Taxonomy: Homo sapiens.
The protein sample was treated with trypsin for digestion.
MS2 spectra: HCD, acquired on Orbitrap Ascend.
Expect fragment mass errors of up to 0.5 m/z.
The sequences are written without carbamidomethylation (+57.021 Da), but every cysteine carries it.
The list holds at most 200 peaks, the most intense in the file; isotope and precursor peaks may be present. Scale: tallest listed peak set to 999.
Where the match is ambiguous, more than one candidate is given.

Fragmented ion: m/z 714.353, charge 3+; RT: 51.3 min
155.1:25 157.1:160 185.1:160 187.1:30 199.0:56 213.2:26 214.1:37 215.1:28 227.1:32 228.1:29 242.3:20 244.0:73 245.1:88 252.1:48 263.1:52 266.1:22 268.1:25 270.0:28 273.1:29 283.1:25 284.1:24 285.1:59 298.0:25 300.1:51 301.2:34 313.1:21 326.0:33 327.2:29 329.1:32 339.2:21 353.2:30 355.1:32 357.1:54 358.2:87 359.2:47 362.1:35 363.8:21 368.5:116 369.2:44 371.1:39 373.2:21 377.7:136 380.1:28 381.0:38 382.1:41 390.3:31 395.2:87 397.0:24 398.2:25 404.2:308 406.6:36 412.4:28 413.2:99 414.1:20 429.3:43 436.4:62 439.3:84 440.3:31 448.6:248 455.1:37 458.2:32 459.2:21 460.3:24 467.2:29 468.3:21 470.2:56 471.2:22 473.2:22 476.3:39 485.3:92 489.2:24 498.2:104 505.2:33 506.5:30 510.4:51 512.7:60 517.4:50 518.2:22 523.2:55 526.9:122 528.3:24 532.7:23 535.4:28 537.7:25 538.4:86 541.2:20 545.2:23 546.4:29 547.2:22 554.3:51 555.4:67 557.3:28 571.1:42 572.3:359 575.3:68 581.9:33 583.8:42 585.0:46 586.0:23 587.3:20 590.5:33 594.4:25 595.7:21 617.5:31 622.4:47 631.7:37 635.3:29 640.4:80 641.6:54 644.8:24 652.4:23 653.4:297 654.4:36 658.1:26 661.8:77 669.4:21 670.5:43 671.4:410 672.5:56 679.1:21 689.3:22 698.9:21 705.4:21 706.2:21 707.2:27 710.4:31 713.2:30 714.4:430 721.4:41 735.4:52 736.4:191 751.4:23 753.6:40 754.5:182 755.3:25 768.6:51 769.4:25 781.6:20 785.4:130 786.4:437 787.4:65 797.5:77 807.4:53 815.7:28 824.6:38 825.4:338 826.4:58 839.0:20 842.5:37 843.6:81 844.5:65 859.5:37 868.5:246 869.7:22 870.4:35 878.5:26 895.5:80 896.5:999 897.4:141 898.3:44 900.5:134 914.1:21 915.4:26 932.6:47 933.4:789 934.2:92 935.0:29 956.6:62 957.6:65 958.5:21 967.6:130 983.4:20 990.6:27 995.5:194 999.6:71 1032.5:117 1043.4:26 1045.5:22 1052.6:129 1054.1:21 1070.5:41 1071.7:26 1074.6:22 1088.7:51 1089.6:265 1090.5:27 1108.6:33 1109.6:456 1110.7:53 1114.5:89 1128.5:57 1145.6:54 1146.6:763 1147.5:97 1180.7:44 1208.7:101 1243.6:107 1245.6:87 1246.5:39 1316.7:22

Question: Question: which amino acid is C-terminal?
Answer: R, arginine.

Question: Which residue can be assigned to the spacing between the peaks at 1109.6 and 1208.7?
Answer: Here the gap is 99.1, a match for valine (V) with its residue mass of 99.1.

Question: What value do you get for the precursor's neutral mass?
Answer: The expression (m/z − 1.00728) × 3 evaluates to 2140.037 Da.

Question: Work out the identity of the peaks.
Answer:
- 185.1: y1
- 377.7: b8^2
- 413.2: b9^2
- 439.3: b5
- 440.3: b5 isotope
- 448.6: b10^2
- 485.3: y4
- 498.2: b11^2
- 526.9: b12^2
- 538.4: b6
- 572.3: y5
- 653.4: b7
- 654.4: b7 isotope
- 671.4: y6
- 672.5: y6 isotope
- 754.5: b8
- 755.3: b8 isotope
- 785.4: b17^2
- 786.4: y7
- 787.4: y7 isotope
- 825.4: b9
- 826.4: b9 isotope
- 868.5: a10
- 896.5: b10
- 897.4: b10 isotope
- 933.4: y8
- 995.5: b11
- 1032.5: y9
- 1052.6: b12
- 1089.6: y10
- 1090.5: y10 isotope
- 1109.6: b13
- 1110.7: b13 isotope
- 1146.6: y11
- 1147.5: y11 isotope
- 1208.7: b14
- 1245.6: y12
- 1246.5: y12 isotope
- 1316.7: y13

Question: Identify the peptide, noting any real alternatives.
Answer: R(+10)GTGGVDTAAVGGVFDVSNADR(+10) (near certain, 99%)

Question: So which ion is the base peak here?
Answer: That peak, m/z 896.5, is b10: the first 10 residues (RGTGGVDTAA), charge 1+.

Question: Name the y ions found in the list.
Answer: y1, y4, y5, y6, y7, y8, y9, y10, y11, y12 and y13.